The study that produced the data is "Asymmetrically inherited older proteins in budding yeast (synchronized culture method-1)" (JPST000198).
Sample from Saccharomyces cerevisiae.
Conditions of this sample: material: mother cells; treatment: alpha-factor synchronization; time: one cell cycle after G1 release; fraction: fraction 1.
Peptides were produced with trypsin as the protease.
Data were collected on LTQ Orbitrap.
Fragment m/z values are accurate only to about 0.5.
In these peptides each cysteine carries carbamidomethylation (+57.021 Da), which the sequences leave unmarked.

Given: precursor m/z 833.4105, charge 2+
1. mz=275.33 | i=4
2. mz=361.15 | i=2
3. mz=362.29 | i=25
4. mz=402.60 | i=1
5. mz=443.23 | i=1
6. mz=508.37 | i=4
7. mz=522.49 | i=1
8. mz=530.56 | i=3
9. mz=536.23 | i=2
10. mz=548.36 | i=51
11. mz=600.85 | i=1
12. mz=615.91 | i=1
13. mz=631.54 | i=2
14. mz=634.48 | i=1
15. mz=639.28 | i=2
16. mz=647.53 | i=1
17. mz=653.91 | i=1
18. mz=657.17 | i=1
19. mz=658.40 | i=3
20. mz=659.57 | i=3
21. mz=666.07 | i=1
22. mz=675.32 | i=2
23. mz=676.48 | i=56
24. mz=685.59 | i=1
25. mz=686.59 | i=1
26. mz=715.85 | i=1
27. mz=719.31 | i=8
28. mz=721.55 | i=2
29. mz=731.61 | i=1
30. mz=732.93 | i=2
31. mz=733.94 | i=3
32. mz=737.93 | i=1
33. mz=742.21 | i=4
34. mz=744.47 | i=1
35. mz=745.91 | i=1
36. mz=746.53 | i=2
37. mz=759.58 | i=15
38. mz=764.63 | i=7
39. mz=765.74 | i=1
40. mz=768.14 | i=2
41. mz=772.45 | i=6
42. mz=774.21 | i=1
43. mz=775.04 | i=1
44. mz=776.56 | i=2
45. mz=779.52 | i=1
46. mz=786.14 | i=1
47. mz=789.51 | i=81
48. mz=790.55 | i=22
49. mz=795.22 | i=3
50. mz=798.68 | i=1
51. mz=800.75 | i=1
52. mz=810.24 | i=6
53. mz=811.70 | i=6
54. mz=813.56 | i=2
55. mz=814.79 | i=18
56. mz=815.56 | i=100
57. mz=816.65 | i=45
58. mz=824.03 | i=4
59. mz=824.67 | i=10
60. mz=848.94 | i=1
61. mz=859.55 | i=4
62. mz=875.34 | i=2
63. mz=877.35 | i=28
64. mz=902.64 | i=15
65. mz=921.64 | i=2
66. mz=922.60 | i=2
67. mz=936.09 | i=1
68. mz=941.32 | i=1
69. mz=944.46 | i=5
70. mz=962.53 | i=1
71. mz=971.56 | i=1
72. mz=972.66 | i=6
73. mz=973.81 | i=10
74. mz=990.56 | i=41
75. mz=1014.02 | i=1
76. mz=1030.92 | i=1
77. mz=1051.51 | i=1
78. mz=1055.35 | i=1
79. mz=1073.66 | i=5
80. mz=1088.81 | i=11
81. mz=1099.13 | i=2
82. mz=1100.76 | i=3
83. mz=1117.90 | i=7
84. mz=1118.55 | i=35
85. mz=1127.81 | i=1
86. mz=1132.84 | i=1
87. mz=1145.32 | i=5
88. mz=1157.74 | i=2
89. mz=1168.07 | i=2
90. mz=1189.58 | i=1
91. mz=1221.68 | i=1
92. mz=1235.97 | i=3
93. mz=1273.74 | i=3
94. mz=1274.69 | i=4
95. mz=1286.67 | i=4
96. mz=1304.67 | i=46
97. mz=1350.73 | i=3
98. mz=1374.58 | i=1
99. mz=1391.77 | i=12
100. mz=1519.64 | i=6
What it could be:
#1 DLSDFDALLQWSQK | 0.99
Elemental formula: C75H112N18O25; Precursor error: +1.1 ppm; Share of listed intensity explained: 61%; Source protein: Uncharacterized protein YOL098C (YOL098C, Q12496); Residues: 421-434; Protein's organism: Saccharomyces cerevisiae; Precursor neutral mass: 1664.806 Da; Stretches of unproven order: D1-L2, D4-F5
Matched peaks: {"275.33": "y2", "362.29": "y3", "548.36": "y4", "658.40": "y5-18", "675.32": "b6-18", "676.48": "y5", "719.31": "y12(2+)", "746.53": "b7-18", "764.63": "b7", "765.74": "b7 13C", "772.45": "y6-17", "789.51": "y6", "790.55": "y6 13C", "824.67": "parent-18(2+)", "859.55": "b8-18", "877.35": "b8", "902.64": "y7", "972.66": "b9-18", "973.81": "y8", "990.56": "b9", "1088.81": "y9", "1100.76": "b10-18", "1118.55": "b10", "1286.67": "b11-18", "1304.67": "b11", "1350.73": "y11", "1391.77": "b12", "1519.64": "b13"}